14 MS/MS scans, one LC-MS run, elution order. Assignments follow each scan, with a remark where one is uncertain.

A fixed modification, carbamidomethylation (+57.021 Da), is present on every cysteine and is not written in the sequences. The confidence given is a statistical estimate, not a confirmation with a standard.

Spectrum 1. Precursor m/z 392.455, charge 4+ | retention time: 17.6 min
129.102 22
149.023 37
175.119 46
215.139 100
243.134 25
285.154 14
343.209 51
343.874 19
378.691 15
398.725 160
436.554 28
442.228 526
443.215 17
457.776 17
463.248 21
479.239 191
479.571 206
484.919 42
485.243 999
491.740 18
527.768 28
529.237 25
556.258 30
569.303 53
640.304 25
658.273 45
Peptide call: LENRQ[Deamidated]EARPEPAR
Posterior probability: 0.60
Close rivals: LEN[Deamidated]RQEARPEPAR - 0.40
Neutral mass: 1565.791 Da
Annotation (first sequence): y1 at 175.119 | a2 at 215.139 | b2 at 243.134 | y5++ at 285.154 | y3 at 343.209 | y7++ at 398.725 | y11+++ at 442.228 | y8++ at 463.248 | y12+++ at 485.243 | y9++ at 527.768 | int ENRQ[Deamidated] at 529.237 | y5 at 569.303

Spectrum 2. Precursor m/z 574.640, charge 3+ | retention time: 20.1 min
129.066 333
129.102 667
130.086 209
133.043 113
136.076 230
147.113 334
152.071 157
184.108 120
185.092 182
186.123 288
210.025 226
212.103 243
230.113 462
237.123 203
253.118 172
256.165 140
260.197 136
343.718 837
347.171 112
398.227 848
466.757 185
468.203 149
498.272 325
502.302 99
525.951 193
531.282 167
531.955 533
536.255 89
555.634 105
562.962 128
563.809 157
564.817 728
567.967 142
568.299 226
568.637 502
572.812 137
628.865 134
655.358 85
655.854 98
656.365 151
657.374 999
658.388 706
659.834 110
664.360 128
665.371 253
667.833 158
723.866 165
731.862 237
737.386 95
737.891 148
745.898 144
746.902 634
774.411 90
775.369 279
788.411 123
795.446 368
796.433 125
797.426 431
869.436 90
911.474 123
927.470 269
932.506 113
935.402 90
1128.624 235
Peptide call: no peptide assigned
Neutral mass: 1720.898 Da

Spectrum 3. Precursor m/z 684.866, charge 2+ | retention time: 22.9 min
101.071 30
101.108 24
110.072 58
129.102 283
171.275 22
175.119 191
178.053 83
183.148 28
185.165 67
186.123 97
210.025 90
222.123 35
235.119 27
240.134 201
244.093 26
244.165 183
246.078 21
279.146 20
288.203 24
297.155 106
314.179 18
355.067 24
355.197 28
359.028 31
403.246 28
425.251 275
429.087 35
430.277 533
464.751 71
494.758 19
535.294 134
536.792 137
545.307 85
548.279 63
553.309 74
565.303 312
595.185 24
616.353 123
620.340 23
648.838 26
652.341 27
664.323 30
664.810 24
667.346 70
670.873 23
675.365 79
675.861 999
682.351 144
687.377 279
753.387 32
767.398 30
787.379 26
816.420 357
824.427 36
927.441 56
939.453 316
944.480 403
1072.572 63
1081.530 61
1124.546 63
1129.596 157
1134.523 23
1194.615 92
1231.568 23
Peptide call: KQ[Ammonia-loss]GKQEAADAALR
Posterior probability: 0.75
Neutral mass: 1367.717 Da
Annotation: Q immonium at 101.071 | a1 at 101.108 | y1 at 175.119 | int GK at 186.123 | b2-H2O at 222.123 | b2 at 240.134 | b3-H2O at 279.146 | y2 at 288.203 | b3 at 297.155 | int GKQ at 314.179 | b4 at 425.251 | y4 at 430.277 | b5-H2O at 535.294 | y10++ at 536.792 | y5 at 545.307 | b5 at 553.309 | y11++ at 565.303 | p-H2O++ at 675.861 | b6 at 682.351 | y7 at 687.377 | b7 at 753.387 | y8 at 816.420 | b8 at 824.427 | b9 at 939.453 | y9 at 944.480 | y10 at 1072.572 | b11 at 1081.530 | y11 at 1129.596 | b12 at 1194.615

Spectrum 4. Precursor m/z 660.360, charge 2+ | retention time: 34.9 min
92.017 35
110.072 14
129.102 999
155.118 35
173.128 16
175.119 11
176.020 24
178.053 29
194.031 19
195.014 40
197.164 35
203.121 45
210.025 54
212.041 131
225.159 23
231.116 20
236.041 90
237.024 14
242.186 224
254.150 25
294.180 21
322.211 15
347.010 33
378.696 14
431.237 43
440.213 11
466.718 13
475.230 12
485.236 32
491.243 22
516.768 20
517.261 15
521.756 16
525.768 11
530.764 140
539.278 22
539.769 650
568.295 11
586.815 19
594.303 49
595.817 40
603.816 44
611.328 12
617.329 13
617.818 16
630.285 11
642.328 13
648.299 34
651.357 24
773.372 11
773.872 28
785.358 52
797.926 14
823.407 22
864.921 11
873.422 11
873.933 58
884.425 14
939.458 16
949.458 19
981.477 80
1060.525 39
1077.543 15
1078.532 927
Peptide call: LKPPVHYN[Ammonia-loss]GPSK
Posterior probability: 0.65
Neutral mass: 1318.705 Da
Annotation: H immonium at 110.072 | y1-H2O at 129.102 | b2-NH3 at 225.159 | b2 at 242.186 | int PPV at 294.180 | b3-NH3 at 322.211 | int PPVH at 431.237 | y5 at 485.236 | y9++ at 491.243 | y10-H2O++ at 530.764 | y10++ at 539.769 | int PPVHY at 594.303 | y11++ at 603.816 | y6-H2O at 630.285 | y6 at 648.299 | p-H2O++ at 651.357 | y7 at 785.358 | y8 at 884.425 | y9 at 981.477 | y10-H2O at 1060.525 | y10 at 1078.532

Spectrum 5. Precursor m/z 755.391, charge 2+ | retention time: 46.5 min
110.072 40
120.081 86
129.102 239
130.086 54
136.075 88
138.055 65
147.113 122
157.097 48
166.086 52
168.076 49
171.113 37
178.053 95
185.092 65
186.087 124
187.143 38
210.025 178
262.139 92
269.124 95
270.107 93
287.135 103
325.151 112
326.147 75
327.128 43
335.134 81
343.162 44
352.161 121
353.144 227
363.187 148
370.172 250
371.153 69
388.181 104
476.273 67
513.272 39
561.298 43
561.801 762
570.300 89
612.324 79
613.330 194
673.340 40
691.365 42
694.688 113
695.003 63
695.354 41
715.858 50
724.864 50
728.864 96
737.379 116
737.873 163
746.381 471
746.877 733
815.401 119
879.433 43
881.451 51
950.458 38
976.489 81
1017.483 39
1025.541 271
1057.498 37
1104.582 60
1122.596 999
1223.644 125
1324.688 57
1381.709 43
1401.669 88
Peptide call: QGTTPPIW[Oxidation]HLTDK
Posterior probability: 0.75
Neutral mass: 1508.767 Da
Annotation: H immonium at 110.072 | y1-H2O at 129.102 | y1-NH3 at 130.086 | y1 at 147.113 | b2-H2O at 168.076 | b2 at 186.087 | y2 at 262.139 | b3-H2O at 269.124 | b3-NH3 at 270.107 | b3 at 287.135 | y3 at 363.187 | b4-H2O at 370.172 | b4-NH3 at 371.153 | b4 at 388.181 | y4 at 476.273 | y8++ at 513.272 | y9++ at 561.801 | y10++ at 612.324 | y5 at 613.330 | y12++ at 691.365 | p-H2O++ at 746.381 | p-NH3++ at 746.877 | y6 at 815.401 | b8-H2O at 879.433 | b9-NH3 at 1017.483 | y8 at 1025.541 | y9-H2O at 1104.582 | y9 at 1122.596 | y10 at 1223.644 | y11 at 1324.688 | y12 at 1381.709

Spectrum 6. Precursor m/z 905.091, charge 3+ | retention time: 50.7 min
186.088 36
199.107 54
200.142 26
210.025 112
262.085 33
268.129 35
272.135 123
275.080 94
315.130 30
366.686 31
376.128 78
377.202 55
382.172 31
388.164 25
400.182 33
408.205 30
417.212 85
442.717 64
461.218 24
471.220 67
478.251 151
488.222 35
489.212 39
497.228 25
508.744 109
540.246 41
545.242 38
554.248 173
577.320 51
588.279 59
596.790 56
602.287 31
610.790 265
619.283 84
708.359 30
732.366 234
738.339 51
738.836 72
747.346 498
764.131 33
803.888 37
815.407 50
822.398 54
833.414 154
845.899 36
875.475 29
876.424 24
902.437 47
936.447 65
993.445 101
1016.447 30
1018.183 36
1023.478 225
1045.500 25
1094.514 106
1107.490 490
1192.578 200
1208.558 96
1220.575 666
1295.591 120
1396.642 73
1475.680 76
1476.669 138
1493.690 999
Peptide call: RN[Deamidated]AEFLTCNIPTSNASNNMVTTEK
Posterior probability: 0.90
Chemical formula: C111H181N33O42S2 | Neutral mass: 2712.251 Da | Order taken from the database: R1-N2, A3-F5, T22-K24
Annotation: int NA at 186.088 | int PT at 199.107 | int TC at 262.085 | b2 at 272.135 | int CN at 275.080 | b6++ at 366.686 | int TCN at 376.128 | y3 at 377.202 | int CNI at 388.164 | int PTSN at 400.182 | b7-H2O++ at 408.205 | b7++ at 417.212 | int PTSNA at 471.220 | y4 at 478.251 | b8-H2O++ at 488.222 | int LTCN at 489.212 | b8++ at 497.228 | b9-H2O++ at 545.242 | b9++ at 554.248 | y5 at 577.320 | b10++ at 610.790 | b5 at 619.283 | y6 at 708.359 | b6 at 732.366 | y14-H2O++ at 738.339 | y14-NH3++ at 738.836 | y14++ at 747.346 | y15++ at 803.888 | b7-H2O at 815.407 | y7 at 822.398 | b7 at 833.414 | b15++ at 845.899 | y8 at 936.447 | b8 at 993.445 | y9 at 1023.478 | y10 at 1094.514 | b9 at 1107.490 | a10 at 1192.578 | y11 at 1208.558 | b10 at 1220.575 | y12 at 1295.591 | y13 at 1396.642 | y14-H2O at 1475.680 | y14-NH3 at 1476.669 | y14 at 1493.690

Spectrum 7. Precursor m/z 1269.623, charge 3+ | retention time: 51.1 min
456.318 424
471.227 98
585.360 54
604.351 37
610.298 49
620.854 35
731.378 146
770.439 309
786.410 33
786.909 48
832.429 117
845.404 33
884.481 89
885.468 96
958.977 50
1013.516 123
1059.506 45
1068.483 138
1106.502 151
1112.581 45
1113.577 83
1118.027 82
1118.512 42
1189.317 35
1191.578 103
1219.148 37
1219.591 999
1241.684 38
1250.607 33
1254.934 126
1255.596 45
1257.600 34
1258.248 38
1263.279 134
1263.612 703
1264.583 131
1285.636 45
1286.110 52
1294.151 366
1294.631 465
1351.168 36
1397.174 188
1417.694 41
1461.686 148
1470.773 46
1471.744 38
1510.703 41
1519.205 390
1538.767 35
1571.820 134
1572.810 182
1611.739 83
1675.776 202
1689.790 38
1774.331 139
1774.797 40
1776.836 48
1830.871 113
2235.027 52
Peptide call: RNAEFLTCNIPTSNASNNMVTTEKVEN[Deamidated]GQEPVIK
Posterior probability: 0.99
Chemical formula: C159H260N46O58S2 | Neutral mass: 3805.847 Da | Order taken from the database: R1-E4, F5-L6, C8-N9, P11-T12, S13-A15, N18-M19, T21-E23, G28-Q29, P31-V32
Annotation: y4 at 456.318 | b4 at 471.227 | y5 at 585.360 | b10++ at 610.298 | b6 at 731.378 | y7 at 770.439 | y14++ at 786.909 | b7 at 832.429 | b15++ at 845.404 | y8 at 885.468 | y17++ at 958.977 | b19++ at 1068.483 | b9 at 1106.502 | y10 at 1113.577 | b20++ at 1118.027 | b10 at 1219.591 | y11 at 1241.684 | p-H2O+++ at 1263.612 | y24-H2O++ at 1285.636 | y24-NH3++ at 1286.110 | y24++ at 1294.631 | y25++ at 1351.168 | b25++ at 1397.174 | b12 at 1417.694 | b26++ at 1461.686 | b27-NH3++ at 1510.703 | b27++ at 1519.205 | y14 at 1572.810 | b29++ at 1611.739 | b15 at 1689.790 | b32++ at 1774.331 | b16 at 1776.836 | b33++ at 1830.871 | b20 at 2235.027

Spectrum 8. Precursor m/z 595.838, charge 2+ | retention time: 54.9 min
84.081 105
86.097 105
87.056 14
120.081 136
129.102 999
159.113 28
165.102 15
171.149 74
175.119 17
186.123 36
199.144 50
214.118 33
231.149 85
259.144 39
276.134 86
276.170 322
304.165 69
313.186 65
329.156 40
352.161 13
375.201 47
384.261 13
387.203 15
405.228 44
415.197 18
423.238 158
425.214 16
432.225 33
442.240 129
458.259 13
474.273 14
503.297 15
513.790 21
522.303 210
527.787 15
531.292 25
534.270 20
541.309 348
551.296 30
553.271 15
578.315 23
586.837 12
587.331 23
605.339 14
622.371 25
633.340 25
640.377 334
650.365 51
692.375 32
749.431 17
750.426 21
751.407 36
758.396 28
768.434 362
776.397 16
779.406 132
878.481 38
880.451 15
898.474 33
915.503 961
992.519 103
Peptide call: FKFQVVIN[Ammonia-loss]GR
Posterior probability: 0.70
Neutral mass: 1189.661 Da
Annotation: K-NH3 immonium at 84.081 | L/I immonium at 86.097 | F immonium at 120.081 | int VV-CO at 171.149 | y1 at 175.119 | int VV at 199.144 | b2-NH3 at 259.144 | int FQ at 276.134 | b2 at 276.170 | y3 at 329.156 | int FQV at 375.201 | b3-H2O at 405.228 | b3 at 423.238 | y4-NH3 at 425.214 | y4 at 442.240 | y8++ at 458.259 | int FQVV at 474.273 | int KFQV at 503.297 | y9-NH3++ at 513.790 | y9++ at 522.303 | b4-NH3 at 534.270 | y5 at 541.309 | b4 at 551.296 | p-H2O++ at 586.837 | a5 at 622.371 | b5-NH3 at 633.340 | y6 at 640.377 | b5 at 650.365 | b6 at 749.431 | y7-NH3 at 751.407 | y7 at 768.434 | y8-NH3 at 898.474 | y8 at 915.503

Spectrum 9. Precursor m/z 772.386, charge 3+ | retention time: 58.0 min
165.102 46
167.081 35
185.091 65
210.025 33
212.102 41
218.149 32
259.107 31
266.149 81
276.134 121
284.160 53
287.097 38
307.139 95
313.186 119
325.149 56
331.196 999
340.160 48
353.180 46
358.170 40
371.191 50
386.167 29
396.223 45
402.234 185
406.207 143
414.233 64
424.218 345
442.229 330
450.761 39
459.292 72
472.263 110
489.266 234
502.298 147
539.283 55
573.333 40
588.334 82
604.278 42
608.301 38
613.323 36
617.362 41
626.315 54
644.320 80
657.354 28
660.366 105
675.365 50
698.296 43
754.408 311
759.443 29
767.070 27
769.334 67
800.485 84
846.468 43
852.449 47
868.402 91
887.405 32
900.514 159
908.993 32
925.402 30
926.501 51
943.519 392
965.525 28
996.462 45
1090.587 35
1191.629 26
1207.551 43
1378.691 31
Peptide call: FQYCVAVGAQTFPSVSAPSK[Carbamyl]K
Posterior probability: 0.70
Close rivals: FQYCVAVGAQTFPSVSAPSKK[Carbamyl] - 0.15
Neutral mass: 2314.136 Da
Annotation (first sequence): b2-NH3 at 259.107 | int PSV-H2O at 266.149 | b2 at 276.134 | int PSV at 284.160 | int GAQT at 358.170 | int PSVS at 371.191 | int PSVSA at 442.229 | y9++ at 472.263 | y4 at 502.298 | int PSVSAP at 539.283 | y5 at 573.333 | y6 at 660.366 | b5 at 698.296 | b6 at 769.334 | y8 at 846.468 | b7 at 868.402 | y9-NH3 at 926.501 | y9 at 943.519 | b9 at 996.462 | y10 at 1090.587 | y11 at 1191.629 | b11-H2O at 1207.551

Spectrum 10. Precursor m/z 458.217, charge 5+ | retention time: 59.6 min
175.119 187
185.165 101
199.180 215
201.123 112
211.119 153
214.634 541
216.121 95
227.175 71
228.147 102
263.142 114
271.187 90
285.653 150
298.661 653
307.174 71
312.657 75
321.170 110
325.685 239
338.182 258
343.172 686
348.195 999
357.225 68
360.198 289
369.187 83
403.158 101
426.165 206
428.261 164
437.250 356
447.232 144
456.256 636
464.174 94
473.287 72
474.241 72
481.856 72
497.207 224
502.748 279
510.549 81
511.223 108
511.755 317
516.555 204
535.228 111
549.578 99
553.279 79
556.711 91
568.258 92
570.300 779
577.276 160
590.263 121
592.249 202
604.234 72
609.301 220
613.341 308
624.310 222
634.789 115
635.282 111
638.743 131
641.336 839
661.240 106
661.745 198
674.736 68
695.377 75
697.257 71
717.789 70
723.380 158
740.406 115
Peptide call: ARDINAVLIDMERQGDVYR, carrying an iron(III) ion in place of three protons (+52.911 Da) at an undetermined site
Posterior probability: 0.90
Neutral mass: 2286.049 Da
Annotation: y1 at 175.119 | int LI-CO at 199.180 | b2-NH3 at 211.119 | int LI at 227.175 | b2 at 228.147 | b5++ at 285.653 | b6-NH3++ at 312.657 | b6++ at 321.170 | y2 at 338.182 | b3 at 343.172 | y6++ at 369.187 | a4 at 428.261 | y3 at 437.250 | y7++ at 447.232 | b4 at 456.256 | y8-H2O++ at 502.748 | y8++ at 511.755 | y12+++ at 516.555 | y13+++ at 549.578 | b5-NH3 at 553.279 | b5 at 570.300 | y9++ at 577.276 | y5 at 609.301 | a6 at 613.341 | b6-NH3 at 624.310 | b6 at 641.336 | y10++ at 661.240 | y11++ at 717.789 | b7-NH3 at 723.380 | b7 at 740.406

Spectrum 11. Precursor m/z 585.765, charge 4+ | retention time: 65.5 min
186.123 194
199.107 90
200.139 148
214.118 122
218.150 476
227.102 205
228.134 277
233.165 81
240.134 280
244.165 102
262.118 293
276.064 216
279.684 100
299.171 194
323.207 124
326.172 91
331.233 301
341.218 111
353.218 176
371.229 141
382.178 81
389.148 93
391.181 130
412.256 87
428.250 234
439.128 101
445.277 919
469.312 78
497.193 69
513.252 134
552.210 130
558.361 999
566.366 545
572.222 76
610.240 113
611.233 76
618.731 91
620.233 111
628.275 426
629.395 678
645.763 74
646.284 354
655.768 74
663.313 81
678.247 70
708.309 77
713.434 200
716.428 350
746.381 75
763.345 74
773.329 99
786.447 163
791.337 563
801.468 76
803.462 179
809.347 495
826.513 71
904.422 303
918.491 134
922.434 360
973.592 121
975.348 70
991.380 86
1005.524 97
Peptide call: unassigned
Neutral mass: 2339.031 Da

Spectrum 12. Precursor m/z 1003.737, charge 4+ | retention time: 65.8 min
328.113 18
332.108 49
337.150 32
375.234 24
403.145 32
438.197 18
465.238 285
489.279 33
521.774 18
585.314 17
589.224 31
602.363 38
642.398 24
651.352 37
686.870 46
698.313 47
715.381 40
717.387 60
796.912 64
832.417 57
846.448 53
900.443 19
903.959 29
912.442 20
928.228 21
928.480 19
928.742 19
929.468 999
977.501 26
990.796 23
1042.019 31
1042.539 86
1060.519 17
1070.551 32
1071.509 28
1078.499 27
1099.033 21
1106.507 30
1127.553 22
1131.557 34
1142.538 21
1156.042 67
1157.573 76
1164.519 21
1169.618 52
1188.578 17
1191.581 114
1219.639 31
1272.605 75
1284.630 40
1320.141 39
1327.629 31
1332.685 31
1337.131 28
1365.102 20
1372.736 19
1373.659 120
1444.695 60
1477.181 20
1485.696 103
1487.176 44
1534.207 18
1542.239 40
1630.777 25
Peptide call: LKPPVHYN[Ammonia-loss]GPSKAGYVDFENGQWATDDIPDDLNSIR
Posterior probability: 0.60
Neutral mass: 4010.919 Da
Annotation: int PDD at 328.113 | int TDD at 332.108 | y3 at 375.234 | int ATDD at 403.145 | y8++ at 465.238 | y4 at 489.279 | y9++ at 521.774 | y5 at 602.363 | b12++ at 651.352 | b13++ at 686.870 | b14++ at 715.381 | y6 at 717.387 | b15++ at 796.912 | y7 at 832.417 | b16++ at 846.448 | b17++ at 903.959 | y8-NH3 at 912.442 | y8 at 929.468 | b18++ at 977.501 | b27+++ at 990.796 | b19++ at 1042.019 | y9 at 1042.539 | b20++ at 1099.033 | b21++ at 1127.553 | y10 at 1157.573 | b22++ at 1191.581 | y11 at 1272.605 | b23++ at 1284.630 | b24++ at 1320.141 | b13 at 1372.736 | y12 at 1373.659 | y13 at 1444.695 | b27-NH3++ at 1477.181 | b27++ at 1485.696 | b28++ at 1542.239 | y14 at 1630.777

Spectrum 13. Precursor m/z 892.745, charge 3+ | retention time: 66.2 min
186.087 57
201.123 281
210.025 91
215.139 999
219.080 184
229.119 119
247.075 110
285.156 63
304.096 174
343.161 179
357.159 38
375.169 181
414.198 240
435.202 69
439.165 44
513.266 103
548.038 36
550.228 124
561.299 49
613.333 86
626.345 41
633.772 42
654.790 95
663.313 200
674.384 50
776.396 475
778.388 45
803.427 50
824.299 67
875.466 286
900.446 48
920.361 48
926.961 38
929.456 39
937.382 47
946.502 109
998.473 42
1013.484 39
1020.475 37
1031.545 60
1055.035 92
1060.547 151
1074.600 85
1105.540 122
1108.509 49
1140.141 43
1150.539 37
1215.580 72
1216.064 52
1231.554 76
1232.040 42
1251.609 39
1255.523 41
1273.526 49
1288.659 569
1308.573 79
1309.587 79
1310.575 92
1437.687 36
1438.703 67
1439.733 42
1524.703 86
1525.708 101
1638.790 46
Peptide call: DMGYGNWISKPQEEKN[Deamidated]FYLCPV
Posterior probability: 0.70
Close rivals: DMGYGNWISKPQ[Deamidated]EEKNFYLCPV - 0.15
Neutral mass: 2675.213 Da
Annotation (first sequence): y2 at 215.139 | a2 at 219.080 | b2 at 247.075 | b3 at 304.096 | y3-H2O at 357.159 | y3 at 375.169 | b7 at 824.299 | b8-NH3 at 920.361 | y15++ at 926.961 | b8 at 937.382 | y18++ at 1105.540 | y20++ at 1215.580 | y12 at 1524.703 | y12 13C at 1525.708

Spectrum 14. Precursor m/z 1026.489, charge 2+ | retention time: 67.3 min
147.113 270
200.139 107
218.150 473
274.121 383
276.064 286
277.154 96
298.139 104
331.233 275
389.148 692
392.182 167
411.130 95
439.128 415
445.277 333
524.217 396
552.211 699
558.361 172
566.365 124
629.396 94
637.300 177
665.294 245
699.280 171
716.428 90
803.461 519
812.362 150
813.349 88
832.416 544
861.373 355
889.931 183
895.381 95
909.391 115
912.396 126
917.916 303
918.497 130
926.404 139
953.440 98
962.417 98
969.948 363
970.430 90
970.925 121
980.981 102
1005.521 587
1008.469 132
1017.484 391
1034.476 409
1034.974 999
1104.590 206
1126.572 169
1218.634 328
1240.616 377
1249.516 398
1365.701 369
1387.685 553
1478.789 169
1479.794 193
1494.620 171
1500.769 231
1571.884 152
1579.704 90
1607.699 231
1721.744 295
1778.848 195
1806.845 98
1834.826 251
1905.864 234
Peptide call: no peptide assigned
Neutral mass: 2050.963 Da

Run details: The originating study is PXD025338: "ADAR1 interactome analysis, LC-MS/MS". Source organism: Homo sapiens. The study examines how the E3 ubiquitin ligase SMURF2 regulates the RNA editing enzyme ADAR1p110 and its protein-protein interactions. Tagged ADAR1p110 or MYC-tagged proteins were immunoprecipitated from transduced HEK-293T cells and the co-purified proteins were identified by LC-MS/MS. Conditions of this sample: strain: HEK-293T; material: cells. Digestion protease: trypsin. For these measurements the instrument was Q Exactive and fragmentation was done by HCD.